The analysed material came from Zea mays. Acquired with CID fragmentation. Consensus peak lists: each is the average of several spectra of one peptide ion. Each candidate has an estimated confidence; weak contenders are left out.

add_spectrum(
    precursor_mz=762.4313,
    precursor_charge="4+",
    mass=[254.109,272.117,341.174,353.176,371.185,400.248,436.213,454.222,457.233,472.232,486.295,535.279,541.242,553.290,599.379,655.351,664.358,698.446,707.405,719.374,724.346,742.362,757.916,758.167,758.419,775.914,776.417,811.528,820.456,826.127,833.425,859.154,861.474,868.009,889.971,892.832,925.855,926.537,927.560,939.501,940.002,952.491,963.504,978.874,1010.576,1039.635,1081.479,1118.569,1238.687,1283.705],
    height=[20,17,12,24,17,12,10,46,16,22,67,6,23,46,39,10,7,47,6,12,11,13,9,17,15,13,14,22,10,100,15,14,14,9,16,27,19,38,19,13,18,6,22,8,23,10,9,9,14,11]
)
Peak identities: 254.11 (b3-H2O); 272.12 (b3); 341.17 (internal VPGS); 353.18 (b4-H2O); 371.19 (b4); 454.22 (b5-H2O); 457.23 (internal PGSSK); 472.23 (b5); 486.30 (y4); 553.29 (b6-H2O); 599.38 (y5); 698.45 (y6); 757.92 (parent-H2O^4+); 758.17 (parent-NH3^4+); 758.42 (parent-NH3^4+ iso1); 811.53 (y7); 826.13 (y23^3+); 859.15 (y24^3+); 868.01 (y15^2+); 892.83 (y25^3+); 925.86 (y26^3+); 940.00 (b19^2+); 1010.58 (y18^2+); 1039.64 (y9); 1118.57 (b22^2+); 1238.69 (y23^2+); 1283.71 (y11)
Leading candidate: [Acetyl]-AGTVTVPGSSKPSTPLLKDELDIVIPTIR, probability 99%
Molecular formula: C136H232N34O44 | Matched intensity: 69%